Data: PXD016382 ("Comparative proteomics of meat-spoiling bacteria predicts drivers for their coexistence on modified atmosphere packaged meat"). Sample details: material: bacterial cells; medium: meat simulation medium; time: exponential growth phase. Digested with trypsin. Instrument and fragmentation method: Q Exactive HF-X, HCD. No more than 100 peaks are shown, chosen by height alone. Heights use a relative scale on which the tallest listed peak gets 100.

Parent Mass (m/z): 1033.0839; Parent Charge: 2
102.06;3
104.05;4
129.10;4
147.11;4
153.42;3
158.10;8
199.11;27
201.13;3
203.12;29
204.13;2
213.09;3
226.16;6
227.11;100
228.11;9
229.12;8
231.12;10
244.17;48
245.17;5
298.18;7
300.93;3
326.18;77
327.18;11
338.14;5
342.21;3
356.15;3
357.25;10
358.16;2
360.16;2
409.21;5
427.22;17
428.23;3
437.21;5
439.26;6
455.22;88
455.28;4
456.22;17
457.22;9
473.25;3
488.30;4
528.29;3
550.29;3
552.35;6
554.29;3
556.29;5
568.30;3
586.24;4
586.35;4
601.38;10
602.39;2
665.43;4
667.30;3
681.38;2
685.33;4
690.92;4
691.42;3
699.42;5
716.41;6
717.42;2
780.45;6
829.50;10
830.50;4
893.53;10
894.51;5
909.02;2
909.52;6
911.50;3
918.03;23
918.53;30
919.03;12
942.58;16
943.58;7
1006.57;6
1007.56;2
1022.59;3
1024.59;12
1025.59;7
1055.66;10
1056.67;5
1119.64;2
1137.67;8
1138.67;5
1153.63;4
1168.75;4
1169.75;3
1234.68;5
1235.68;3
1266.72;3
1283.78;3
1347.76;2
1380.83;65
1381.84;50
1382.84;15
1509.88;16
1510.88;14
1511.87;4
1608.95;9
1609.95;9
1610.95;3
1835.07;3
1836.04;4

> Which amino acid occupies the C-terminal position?
That is lysine (K).

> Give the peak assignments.
imm. E	102.06
imm. M	104.05
y(1)-H2O	129.10
y(1)	147.11
a(2)	203.12
a(2) iso1	204.13
y(2)-H2O	226.16
b(2)	231.12
y(2)	244.17
y(2) iso1	245.17
internal-VPE	326.18
internal-VPE iso1	327.18
internal-DLI	342.21
y(3)	357.25
internal-DLM	360.16
internal-PDLI	439.26
internal-PEVE	455.22
internal-PEVE iso1	456.22
b(4)	457.22
internal-LDLM	473.25
y(4)	488.30
a(5)	528.29
internal-PDLII	552.35
b(5)	556.29
y(5)	601.38
y(5) iso1	602.39
internal-PDLIIL	665.43
internal-PEVEPD	667.30
b(6)	685.33
y(12)++	690.92
y(12)++ iso1	691.42
y(6)	716.41
y(6) iso1	717.42
y(7)	829.50
y(7) iso1	830.50
y(16)-H2O++	909.02
y(16)-NH3++	909.52
y(16)++	918.03
y(16)++ iso1	918.53
y(16)++ iso2	919.03
y(8)	942.58
y(8) iso1	943.58
y(9)	1055.66
y(9) iso1	1056.67
y(10)	1168.75
y(10) iso1	1169.75
y(11)	1283.78
y(12)	1380.83
y(12) iso1	1381.84
y(12) iso2	1382.84
y(13)	1509.88
y(13) iso1	1510.88
y(13) iso2	1511.87
y(14)	1608.95
y(14) iso1	1609.95
y(14) iso2	1610.95

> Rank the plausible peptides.
MVPEVEPDLIILDLMLPK (prob. 99%)

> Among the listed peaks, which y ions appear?
y1, y2, y3, y4, y5, y6, y7, y8, y9, y10, y11, y12, y13, y14 and y16.